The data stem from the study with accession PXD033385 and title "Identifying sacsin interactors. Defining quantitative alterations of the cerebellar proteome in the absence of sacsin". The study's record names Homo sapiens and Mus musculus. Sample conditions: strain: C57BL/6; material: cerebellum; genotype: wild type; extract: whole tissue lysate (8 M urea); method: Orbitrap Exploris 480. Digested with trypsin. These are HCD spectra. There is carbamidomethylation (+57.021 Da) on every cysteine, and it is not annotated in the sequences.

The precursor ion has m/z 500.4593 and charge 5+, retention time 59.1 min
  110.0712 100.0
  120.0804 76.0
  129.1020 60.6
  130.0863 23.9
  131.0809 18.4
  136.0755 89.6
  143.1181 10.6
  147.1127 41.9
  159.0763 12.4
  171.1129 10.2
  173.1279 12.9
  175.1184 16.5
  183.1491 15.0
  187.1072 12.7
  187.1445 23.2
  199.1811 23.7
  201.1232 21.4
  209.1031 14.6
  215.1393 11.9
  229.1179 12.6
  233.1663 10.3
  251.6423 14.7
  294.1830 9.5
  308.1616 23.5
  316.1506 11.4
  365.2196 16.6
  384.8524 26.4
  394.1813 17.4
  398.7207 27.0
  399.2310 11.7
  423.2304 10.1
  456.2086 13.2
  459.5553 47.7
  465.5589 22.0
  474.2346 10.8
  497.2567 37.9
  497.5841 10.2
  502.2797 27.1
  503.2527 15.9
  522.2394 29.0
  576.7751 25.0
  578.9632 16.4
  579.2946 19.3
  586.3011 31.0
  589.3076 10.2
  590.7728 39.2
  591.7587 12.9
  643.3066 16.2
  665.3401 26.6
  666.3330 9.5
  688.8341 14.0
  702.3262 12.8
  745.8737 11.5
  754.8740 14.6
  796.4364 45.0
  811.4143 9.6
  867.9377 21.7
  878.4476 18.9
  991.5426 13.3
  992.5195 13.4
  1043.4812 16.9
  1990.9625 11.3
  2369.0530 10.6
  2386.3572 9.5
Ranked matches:
1. MRFAHIDGDHLTLLNVYHAFK - 99%
Elemental formula: C115H172N32O29S
Error: -3.5 ppm
Explained intensity: 60%
Bonds covered: 12 of 20
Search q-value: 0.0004
Labelled peaks:
immonium H 110.0712
immonium F 120.0804
y1-H2O 129.1020
y1-NH3 130.0863
immonium Y 136.0755
y1 147.1127
internal LT-CO 187.1445
internal ID-CO 201.1232
b3-H2O++ 209.1031
internal LT 215.1393
internal ID 229.1179
y4++ 251.6423
y2 294.1830
y3 365.2196
b10+++ 394.1813
b8-NH3++ 456.2086
b12+++ 465.5589
y4 502.2797
b13+++ 503.2527
b9++ 522.2394
b15+++ 578.9632
b15+++ iso1 579.2946
b10++ 590.7728
b5 643.3066
y5 665.3401
b17+++ 666.3330
b12-H2O++ 688.8341
b13-NH3++ 745.8737
b15++ 867.9377
y7 878.4476
y8 991.5426
b9 1043.4812